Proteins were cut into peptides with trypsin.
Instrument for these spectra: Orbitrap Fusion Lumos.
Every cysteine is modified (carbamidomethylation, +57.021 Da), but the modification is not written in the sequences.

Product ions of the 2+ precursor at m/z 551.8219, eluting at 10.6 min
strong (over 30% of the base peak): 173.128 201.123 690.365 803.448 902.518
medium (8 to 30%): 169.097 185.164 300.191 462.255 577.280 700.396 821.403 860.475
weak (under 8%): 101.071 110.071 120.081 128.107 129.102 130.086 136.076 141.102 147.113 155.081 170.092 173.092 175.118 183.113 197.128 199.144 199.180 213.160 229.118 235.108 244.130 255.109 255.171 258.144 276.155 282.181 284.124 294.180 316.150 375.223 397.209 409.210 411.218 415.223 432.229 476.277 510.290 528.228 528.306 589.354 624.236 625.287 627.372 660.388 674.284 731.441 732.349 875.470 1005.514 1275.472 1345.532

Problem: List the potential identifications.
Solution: TVVLLDSVEK - 99%

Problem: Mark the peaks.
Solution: 129.102 y1-H2O, 130.086 y1-NH3, 147.113 y1, 173.128 a2, 183.113 b2-H2O, 185.164 internal-VL-CO, 199.144 internal-VV, 201.123 b2, 213.160 internal-VL, 229.118 internal-LD, 258.144 y2-H2O, 276.155 y2, 282.181 b3-H2O, 300.191 b3, 316.150 internal-LDS, 375.223 y3, 462.255 y4, 577.280 y5, 690.365 y6, 803.448 y7, 902.518 y8

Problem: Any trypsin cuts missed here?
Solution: None were missed.

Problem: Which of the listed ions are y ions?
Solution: y1, y2, y3, y4, y5, y6, y7 and y8.

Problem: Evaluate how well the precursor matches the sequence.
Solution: The error is +1.0 ppm relative to the theoretical m/z of 551.8213.

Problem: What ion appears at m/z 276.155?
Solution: The peak at m/z 276.155 comes from y2, that is, the last 2 residues (EK), charge 1+.